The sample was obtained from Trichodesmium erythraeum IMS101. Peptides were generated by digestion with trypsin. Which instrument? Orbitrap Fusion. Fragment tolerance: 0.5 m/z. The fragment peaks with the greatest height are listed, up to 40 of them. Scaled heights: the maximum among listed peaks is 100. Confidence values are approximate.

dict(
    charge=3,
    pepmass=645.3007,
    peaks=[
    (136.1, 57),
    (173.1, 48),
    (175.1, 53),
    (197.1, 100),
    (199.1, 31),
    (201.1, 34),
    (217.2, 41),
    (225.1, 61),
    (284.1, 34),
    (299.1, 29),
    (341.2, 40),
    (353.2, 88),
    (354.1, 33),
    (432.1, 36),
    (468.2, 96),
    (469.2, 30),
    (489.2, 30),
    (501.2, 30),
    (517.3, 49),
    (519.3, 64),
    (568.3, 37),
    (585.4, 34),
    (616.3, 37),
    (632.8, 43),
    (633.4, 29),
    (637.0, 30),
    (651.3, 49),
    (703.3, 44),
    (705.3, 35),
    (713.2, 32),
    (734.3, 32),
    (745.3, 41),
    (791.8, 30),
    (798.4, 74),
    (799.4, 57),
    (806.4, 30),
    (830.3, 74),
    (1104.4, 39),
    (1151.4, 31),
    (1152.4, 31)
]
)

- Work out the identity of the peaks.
  y2 = 284.1, y3 = 341.2, y5 = 651.3, y6 = 798.4, y9 = 1151.4, y10 2+ = 632.8, y12 2+ = 734.3, y13 2+ = 791.8, b2 = 225.1, b3 = 353.2, b4 = 468.2, a2 = 197.1, imm(Y) = 136.1, b4 isotope = 469.2

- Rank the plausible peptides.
  (pyro)-QLQDAMLDTHFYFGHK, probability 0.99

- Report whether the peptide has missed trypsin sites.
  It has none.

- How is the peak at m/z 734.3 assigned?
  At m/z 734.3: y12 2+, corresponding to the last 12 residues (AMLDTHFYFGHK), charge 2+.

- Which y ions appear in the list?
  y2, y3, y5, y6, y9, y10, y12 and y13.